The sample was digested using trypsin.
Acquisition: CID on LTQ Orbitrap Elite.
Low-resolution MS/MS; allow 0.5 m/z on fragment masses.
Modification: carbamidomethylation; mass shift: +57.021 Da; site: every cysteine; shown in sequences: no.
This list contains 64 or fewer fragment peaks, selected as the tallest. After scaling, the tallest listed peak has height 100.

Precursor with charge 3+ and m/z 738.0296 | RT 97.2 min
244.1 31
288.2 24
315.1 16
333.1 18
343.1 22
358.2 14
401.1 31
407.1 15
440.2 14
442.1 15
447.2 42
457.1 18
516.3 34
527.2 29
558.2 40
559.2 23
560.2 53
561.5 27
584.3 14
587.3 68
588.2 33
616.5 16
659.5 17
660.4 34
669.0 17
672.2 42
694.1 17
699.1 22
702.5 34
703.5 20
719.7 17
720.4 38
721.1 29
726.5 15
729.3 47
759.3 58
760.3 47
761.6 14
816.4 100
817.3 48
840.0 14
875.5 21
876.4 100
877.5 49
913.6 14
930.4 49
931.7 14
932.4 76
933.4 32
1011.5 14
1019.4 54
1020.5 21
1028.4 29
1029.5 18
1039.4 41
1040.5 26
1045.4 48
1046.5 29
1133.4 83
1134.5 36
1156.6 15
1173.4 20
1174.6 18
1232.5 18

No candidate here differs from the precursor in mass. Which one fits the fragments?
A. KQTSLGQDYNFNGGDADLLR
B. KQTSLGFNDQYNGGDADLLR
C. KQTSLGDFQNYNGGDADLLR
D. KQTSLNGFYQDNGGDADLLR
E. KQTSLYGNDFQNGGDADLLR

D, peptide KQTSLNGFYQDNGGDADLLR.

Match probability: 0.99
Labelled peaks: y2+ (288.2); b3+ (358.2); y3+ (401.1); y4+ (516.3); b5+ (558.2); b10++ (584.3); y5+ (587.3); y5+ iso1 (588.2); y12++ (669.0); b6+ (672.2); b12++ (699.1); b7+ (729.3); y7+ (759.3); y8+ (816.4); y8+ iso1 (817.3); b16-H2O++ (840.0); y16-H2O++ (875.5); b8+ (876.4); b8+ iso1 (877.5); y9+ (930.4); b19++ (1019.4); y10-NH3+ (1028.4); y10-NH3+ iso1 (1029.5); b9+ (1039.4); b9+ iso1 (1040.5); y10+ (1045.4); y10+ iso1 (1046.5); y11+ (1173.4); y11+ iso1 (1174.6)